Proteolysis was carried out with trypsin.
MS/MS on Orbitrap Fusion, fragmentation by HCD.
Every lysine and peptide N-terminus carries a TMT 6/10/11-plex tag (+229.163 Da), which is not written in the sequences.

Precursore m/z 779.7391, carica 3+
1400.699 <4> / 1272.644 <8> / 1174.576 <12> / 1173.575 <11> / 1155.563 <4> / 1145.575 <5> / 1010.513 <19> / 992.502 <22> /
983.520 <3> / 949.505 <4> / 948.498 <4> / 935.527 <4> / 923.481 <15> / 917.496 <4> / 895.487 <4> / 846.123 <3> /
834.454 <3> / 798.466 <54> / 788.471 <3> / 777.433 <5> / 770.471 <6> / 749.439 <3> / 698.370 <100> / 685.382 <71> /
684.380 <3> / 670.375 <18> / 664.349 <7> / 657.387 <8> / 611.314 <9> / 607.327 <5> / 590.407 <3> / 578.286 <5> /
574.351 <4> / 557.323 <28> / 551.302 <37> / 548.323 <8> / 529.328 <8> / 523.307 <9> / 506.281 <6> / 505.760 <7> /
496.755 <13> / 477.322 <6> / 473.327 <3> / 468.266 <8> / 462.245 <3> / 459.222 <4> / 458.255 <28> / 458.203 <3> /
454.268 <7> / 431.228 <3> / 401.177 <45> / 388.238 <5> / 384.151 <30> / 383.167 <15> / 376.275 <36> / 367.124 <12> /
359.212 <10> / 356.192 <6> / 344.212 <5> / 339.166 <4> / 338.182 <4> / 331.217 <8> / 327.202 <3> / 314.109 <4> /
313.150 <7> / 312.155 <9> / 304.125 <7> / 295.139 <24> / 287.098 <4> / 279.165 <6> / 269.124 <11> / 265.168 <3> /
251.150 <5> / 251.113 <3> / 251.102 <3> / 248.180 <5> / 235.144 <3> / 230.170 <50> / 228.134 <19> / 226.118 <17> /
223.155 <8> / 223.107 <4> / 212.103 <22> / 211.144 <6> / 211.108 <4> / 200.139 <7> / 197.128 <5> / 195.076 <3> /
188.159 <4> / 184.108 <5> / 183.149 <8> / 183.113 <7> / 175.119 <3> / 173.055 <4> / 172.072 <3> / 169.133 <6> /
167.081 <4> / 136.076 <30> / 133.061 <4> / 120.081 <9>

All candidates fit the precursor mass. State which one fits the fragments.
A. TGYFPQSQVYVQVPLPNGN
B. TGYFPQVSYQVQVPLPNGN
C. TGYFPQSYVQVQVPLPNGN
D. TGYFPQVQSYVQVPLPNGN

Candidate C. b and y ions matched in the spectrum: 11 for A, 11 for B, 13 for C and 10 for D.

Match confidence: firm
Fragment ions: F immonium 120.081; y1 133.061; Y immonium 136.076; y2-H2O 172.072; y2-NH3 173.055; intact tag 230.170; int PNG 269.124; y3-NH3 287.098; int PQS-H2O 295.139; y3 304.125; int PQS 313.150; int VQV 327.202; b1 331.217; int QVQ 356.192; y4-H2O 383.167; y4-NH3 384.151; b2 388.238; y4 401.177; a3 523.307; b3 551.302; y6 611.314; a4 670.375; b4 698.370; a6 895.487; b6 923.481; b7-H2O 992.502; b7 1010.513; a8 1145.575; b8-H2O 1155.563; b8 1173.575; b8 M+1 1174.576; b9 1272.644; b10 1400.699